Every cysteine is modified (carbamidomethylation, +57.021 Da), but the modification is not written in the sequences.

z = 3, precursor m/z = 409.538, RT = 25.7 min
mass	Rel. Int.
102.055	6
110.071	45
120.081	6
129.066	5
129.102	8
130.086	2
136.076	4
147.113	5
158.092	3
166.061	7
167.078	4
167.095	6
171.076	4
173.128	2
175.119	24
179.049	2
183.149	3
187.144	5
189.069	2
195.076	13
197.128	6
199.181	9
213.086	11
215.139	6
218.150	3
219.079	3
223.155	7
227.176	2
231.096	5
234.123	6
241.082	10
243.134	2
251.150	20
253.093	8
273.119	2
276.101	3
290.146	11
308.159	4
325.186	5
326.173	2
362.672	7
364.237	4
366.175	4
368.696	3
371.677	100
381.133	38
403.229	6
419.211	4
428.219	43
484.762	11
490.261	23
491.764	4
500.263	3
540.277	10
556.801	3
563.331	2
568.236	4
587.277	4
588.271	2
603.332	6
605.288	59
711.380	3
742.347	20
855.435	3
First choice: EEILHDSLDR
Chance of being right: 99%
Modified residues: none
Calculated mass: 1225.5939 Da
Matched intensity: 71%
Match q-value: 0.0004
Stretches of unproven order: none
Peak assignments: y1 at 175.119; y2 at 290.146; y3 at 403.229; y4 at 490.261; y5 at 605.288; y6 at 742.347; y6++ at 371.677; y7 at 855.435; y7++ at 428.219; y8++ at 484.762; y1-NH3 at 158.092; y2-NH3 at 273.119; y5-H2O at 587.277; y6-H2O++ at 362.672; y7-H2O++ at 419.211; y9-H2O++ at 540.277; b2-H2O at 241.082; a1 at 102.055; a2 at 231.096; IL-CO internal at 199.181; EI-CO internal at 215.139; LH-CO internal at 223.155; IL internal at 227.176; EI internal at 243.134; LH internal at 251.150; HD internal at 253.093; ILH internal at 364.237; LHD internal at 366.175; H immonium at 110.071; y5-H2O isotope at 588.271

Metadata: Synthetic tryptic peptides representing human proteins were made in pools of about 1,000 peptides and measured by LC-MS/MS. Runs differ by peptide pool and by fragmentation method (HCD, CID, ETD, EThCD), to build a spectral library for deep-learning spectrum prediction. Experimental condition: run type: standard; material: synthetic tryptic peptide pool. Note that the data were acquired on Orbitrap Fusion ETD with HCD fragmentation. Sample: chemically synthesised peptides.